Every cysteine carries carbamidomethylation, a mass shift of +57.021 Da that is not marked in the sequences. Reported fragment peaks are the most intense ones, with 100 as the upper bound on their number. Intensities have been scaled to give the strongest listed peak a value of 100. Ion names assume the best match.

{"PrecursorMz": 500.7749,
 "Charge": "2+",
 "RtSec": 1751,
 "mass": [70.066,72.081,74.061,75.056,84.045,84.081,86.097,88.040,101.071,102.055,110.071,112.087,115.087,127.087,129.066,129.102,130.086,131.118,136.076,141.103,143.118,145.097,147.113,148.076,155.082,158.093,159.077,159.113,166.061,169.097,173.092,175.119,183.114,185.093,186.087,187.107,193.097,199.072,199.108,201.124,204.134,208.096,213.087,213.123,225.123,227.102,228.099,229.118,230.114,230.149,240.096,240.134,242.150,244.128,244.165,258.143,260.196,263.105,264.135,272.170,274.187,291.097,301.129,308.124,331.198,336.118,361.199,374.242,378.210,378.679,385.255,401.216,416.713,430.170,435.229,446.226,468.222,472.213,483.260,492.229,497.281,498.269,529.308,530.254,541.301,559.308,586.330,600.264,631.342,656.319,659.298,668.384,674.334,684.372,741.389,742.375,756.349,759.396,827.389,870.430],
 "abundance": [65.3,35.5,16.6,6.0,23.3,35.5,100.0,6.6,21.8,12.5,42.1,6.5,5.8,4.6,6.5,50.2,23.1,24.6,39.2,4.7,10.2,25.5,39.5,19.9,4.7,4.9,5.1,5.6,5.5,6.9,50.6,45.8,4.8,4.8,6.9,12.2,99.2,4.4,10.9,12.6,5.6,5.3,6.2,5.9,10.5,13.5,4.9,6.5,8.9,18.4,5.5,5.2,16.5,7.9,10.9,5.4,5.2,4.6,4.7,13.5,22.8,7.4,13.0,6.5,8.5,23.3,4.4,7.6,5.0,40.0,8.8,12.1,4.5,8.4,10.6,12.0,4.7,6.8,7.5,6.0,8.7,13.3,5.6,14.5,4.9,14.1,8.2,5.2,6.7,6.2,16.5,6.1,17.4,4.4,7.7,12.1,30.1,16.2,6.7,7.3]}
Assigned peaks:
m/z 84.045: E-H2O immonium
m/z 84.081: K-NH3 immonium
m/z 86.097: L/I immonium
m/z 101.071: Q immonium
m/z 102.055: E immonium
m/z 129.102: y1-H2O
m/z 130.086: y1-NH3
m/z 147.113: y1
m/z 225.123: b2-NH3
m/z 242.150: b2
m/z 260.196: y2
m/z 374.242: y3
m/z 435.229: y7-H2O(2+)
m/z 631.342: y5
m/z 741.389: y6-H2O
m/z 742.375: y6-NH3
m/z 759.396: y6
m/z 870.430: y7-NH3
Proposed sequence: LQQEQNLK
Match probability: 95%
Mods: none | Calculated mass: 999.5349 Da | Intensity explained: 27% | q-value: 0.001 | Species: Mus musculus | Precursor neutral mass: 999.535 Da | Order not shown by the fragments: L1-Q2, E4-Q5

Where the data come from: Sample from Mus musculus. Sample conditions: genotype: wild type. Proteolysis was carried out with trypsin. The peptide ions were fragmented by HCD; the mass spectrometer was Q Exactive Plus.